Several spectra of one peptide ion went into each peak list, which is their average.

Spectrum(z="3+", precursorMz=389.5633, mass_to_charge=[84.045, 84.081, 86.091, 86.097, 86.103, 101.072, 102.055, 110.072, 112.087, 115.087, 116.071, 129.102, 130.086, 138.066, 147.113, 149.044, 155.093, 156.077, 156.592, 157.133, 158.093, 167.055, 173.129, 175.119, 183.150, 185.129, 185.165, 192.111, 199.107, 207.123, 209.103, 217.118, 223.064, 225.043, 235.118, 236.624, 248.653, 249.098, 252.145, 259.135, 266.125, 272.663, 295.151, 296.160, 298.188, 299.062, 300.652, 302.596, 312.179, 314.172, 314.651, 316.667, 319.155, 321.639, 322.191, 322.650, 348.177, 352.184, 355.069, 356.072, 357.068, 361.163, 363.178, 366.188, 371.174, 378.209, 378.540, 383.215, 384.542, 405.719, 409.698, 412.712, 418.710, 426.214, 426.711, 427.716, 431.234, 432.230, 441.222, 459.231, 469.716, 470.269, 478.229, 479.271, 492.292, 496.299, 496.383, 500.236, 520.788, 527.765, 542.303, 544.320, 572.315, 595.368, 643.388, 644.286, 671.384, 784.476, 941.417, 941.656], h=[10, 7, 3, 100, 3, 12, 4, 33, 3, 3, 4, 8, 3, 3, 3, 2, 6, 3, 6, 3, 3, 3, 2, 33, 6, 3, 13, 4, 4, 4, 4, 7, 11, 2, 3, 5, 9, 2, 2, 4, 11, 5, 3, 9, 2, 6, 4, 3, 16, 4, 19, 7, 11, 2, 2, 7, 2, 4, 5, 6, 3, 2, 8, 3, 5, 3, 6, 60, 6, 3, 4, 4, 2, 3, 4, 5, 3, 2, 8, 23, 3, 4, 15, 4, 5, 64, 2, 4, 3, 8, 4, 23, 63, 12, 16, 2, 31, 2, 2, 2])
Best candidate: NRTSLVIAHR 99%
Modifications: none
Theoretical neutral mass: 1165.6680 Da
Explained intensity: 60%
Backbone bonds with an ion: 6 of 9
Protein: ATP-dependent lipid A-core flippase (msbA, P60752)
Protein positions: 529-538
Organism: Escherichia coli
Order not shown by the fragments: N1-S4
Identified fragments:
Imm-L/I: 86.097
Imm-H: 110.072
Imm-R-NH3: 112.087
y_2++: 156.592
internal IA-CO: 157.133
y_1-NH3: 158.093
y_1: 175.119
internal IA: 185.129
y_3++: 192.111
internal AH: 209.103
y_4++: 248.653
y_2-NH3: 295.151
y_5++: 298.188
y_2: 312.179
internal IAH: 322.191
y_3-NH3: 366.188
y_3: 383.215
a_4: 431.234
a_4 iso1: 432.230
b_4-H2O: 441.222
b_4: 459.231
y_4-NH3: 479.271
y_4: 496.299
a_5: 544.320
b_5: 572.315
y_5: 595.368
a_6: 643.388
b_6: 671.384
b_7: 784.476

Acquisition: The biological material was derived from Escherichia coli. Fragmented by HCD.